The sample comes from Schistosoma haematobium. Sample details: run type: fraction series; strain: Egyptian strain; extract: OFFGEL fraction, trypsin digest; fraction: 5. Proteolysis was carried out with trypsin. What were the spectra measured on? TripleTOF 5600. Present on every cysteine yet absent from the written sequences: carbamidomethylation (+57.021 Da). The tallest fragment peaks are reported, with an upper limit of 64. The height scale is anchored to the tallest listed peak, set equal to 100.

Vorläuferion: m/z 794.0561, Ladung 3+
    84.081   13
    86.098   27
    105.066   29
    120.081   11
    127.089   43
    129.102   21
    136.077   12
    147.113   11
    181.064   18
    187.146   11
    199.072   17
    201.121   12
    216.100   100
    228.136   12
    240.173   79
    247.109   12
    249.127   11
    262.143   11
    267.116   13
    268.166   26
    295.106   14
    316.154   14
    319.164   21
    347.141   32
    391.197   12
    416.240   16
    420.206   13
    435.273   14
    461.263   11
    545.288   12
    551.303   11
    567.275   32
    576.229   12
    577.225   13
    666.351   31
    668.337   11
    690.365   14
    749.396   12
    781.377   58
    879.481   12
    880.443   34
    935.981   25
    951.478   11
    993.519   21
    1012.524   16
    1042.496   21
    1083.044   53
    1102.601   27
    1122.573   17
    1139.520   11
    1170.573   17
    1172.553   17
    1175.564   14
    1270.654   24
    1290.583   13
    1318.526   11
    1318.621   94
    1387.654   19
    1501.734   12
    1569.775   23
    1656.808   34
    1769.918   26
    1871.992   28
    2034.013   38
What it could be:
- SQMYTISGDKFELVDVFTGDK [very high, 99%]
Mass error: +6.7 ppm
Share of listed intensity explained: 51%
Backbone bonds with an ion: 16 of 20
Measured neutral mass: 2379.146 Da
Residues the ladder does not order: S1-Q2, G8-F11
Identified fragments:
84.081: imm(K-NH3)
86.098: imm(L/I)
120.081: imm(F)
129.102: y1-H2O
136.077: imm(Y)
147.113: y1
199.072: b2-NH3
201.121: internal IS
216.100: b2
249.127: internal FT
262.143: y2
319.164: y3
347.141: b3
391.197: y7^2+
420.206: y4
567.275: y5
666.351: y6
690.365: y12-H2O^2+
781.377: y7
880.443: y8
935.981: y17^2+
993.519: y9
1083.044: y19^2+
1122.573: y10
1387.654: b12
1569.775: y14
1656.808: y15
1769.918: y16
2034.013: y18